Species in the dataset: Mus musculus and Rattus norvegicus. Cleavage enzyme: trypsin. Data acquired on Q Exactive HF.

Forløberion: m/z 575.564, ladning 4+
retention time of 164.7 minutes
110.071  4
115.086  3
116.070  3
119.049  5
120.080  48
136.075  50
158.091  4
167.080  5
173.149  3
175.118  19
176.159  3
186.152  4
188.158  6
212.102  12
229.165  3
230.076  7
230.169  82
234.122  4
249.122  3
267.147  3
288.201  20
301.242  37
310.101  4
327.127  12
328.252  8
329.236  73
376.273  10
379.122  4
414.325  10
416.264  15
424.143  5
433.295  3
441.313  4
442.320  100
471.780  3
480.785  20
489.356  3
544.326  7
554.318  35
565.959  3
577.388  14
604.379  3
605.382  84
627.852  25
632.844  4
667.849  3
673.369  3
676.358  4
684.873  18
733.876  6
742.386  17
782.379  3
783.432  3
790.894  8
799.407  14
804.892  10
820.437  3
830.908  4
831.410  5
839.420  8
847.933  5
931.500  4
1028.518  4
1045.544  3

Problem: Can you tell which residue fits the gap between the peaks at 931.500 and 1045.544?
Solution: The peaks are 114.044 apart, matching asparagine (N) with residue mass 114.043.

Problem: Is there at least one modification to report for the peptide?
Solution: Yes, namely a TMT 6/10/11-plex tag on the N-terminus and a TMT 6/10/11-plex tag on K12.

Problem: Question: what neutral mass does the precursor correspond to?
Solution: Taking the proton mass 1.00728 off the m/z and then multiplying by 4 gives 2298.227 Da.

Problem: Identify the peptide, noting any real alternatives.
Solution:
1. [+229.1629]-VLYPNDNFFEGK[+229.1629]ELR | confident, 99%

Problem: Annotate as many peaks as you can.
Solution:
imm. F	120.080
imm. Y	136.075
y1-NH3	158.091
y1	175.118
int(PN)	212.102
int(ND)	230.076
intact tag	230.169
y2	288.201
a1	301.242
int(PND)	327.127
b1	329.236
a2	414.325
y5^2	416.264
b2	442.320
y6-H2O^2	471.780
y6^2	480.785
int(EGK[+229.1629])	544.326
y7^2	554.318
a3	577.388
b3	605.382
y8^2	627.852
int(EGK[+229.1629]E)	673.369
y9-NH3^2	676.358
y9^2	684.873
y10-NH3^2	733.876
y10^2	742.386
y11-NH3^2	790.894
y11^2	799.407
y12-NH3^2	839.420
y12^2	847.933
b6	931.500
b7-NH3	1028.518
b7	1045.544

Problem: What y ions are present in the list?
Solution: y1, y2, y5, y6, y7, y8, y9, y10, y11 and y12.

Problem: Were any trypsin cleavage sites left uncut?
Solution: 1, namely after K12.

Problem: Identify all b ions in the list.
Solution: b1, b2, b3, b6 and b7.